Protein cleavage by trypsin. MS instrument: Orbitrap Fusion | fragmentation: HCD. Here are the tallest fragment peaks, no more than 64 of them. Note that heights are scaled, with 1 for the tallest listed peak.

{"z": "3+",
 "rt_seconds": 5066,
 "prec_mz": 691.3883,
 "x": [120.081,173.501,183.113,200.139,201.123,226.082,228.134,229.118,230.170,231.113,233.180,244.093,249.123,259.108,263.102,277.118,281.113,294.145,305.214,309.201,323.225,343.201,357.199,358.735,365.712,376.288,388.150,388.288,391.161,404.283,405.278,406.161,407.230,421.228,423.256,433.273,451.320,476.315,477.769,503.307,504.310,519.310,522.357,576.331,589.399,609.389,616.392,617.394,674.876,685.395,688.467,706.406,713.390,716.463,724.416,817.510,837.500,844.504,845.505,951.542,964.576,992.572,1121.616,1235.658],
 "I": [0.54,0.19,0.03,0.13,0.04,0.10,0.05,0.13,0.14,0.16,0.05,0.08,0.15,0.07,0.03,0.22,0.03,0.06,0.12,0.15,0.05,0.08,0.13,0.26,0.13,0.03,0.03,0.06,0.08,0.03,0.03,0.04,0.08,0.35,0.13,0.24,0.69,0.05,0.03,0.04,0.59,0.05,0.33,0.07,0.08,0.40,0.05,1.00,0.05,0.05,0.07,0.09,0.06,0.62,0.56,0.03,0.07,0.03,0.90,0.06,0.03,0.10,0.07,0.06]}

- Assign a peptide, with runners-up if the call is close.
  [TMTpro]-QALVEFENIDSAK[TMTpro]
Match confidence: firm, 99%

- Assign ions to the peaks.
  120.081 imm. F, 200.139 internal NI-28, 201.123 internal VE-28, 226.082 internal EN-18, 228.134 internal NI, 229.118 internal VE, 244.093 internal EN, 249.123 internal EF-28, 259.108 internal EF-18, 277.118 internal EF, 305.214 whole tag, 388.150 internal EFE-18, 391.161 internal FEN, 405.278 a1, 406.161 internal EFE, 433.273 b1, 451.320 y1, 476.315 a2, 504.310 b2, 522.357 y2, 589.399 a3, 609.389 y3, 617.394 b3, 688.467 a4, 706.406 y4-18, 716.463 b4, 724.416 y4, 817.510 a5, 837.500 y5, 845.505 b5, 951.542 y6, 964.576 a6, 992.572 b6, 1121.616 b7, 1235.658 b8

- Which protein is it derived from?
  Heterogeneous nuclear ribonucleoprotein L-like (Hnrnpll, A0ABK0M262), residues 162 to 174; it is shared, with other genes numbering 1.

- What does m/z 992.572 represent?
  m/z: 992.572 | Ion: b6 | Description: the first 6 residues (QALVEF), charge 1+

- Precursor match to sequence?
  The calculated m/z is 691.3888, so the error is -0.8 ppm.